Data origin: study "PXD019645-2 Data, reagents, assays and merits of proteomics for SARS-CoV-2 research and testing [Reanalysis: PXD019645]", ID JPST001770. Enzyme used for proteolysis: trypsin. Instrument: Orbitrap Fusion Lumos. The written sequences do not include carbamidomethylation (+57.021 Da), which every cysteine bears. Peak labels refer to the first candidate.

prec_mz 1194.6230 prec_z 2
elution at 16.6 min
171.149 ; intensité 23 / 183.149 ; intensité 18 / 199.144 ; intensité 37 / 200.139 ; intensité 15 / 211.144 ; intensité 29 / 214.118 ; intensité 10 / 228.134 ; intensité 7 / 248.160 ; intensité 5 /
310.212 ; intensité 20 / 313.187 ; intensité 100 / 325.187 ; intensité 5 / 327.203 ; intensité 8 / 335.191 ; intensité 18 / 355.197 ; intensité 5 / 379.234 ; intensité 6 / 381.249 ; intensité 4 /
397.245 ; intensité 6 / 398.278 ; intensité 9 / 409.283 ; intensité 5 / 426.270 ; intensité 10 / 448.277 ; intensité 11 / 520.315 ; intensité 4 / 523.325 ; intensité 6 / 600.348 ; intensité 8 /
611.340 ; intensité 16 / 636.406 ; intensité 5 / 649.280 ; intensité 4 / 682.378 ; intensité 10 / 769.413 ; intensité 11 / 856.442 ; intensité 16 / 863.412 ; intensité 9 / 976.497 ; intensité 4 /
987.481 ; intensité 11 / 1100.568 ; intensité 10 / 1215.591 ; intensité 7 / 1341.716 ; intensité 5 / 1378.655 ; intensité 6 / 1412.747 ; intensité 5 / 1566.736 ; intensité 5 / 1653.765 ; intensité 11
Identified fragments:
| m/z | ion |
|---|---|
| 171.15 | a(2) |
| 183.15 | internal-LP-CO |
| 199.14 | b(2) |
| 200.14 | internal-NL-CO |
| 211.14 | internal-LP |
| 214.12 | internal-VN |
| 228.13 | internal-NL |
| 248.16 | y(2) |
| 310.21 | internal-PLV |
| 313.19 | b(3) |
| 325.19 | internal-NLP |
| 327.20 | internal-VNL |
| 335.19 | y(3) |
| 397.25 | internal-PLVS |
| 398.28 | a(4) |
| 426.27 | b(4) |
| 448.28 | y(4) |
| 523.33 | b(5) |
| 611.34 | y(5) |
| 636.41 | b(6) |
| 682.38 | y(6) |
| 769.41 | y(7) |
| 856.44 | y(8) |
| 987.48 | y(9) |
| 1100.57 | y(10) |
| 1215.59 | y(11) |
| 1378.66 | y(12) |
| 1566.74 | y(14) |
| 1653.77 | y(15) |
Best hit: VVNLPLVSSTYDLMSSAYLSTK, probability 99%
Monoisotopic mass: 2387.2294 Da
Mass error: +0.9 ppm
Share of listed intensity explained: 88%
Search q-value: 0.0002
Measured neutral mass: 2387.231 Da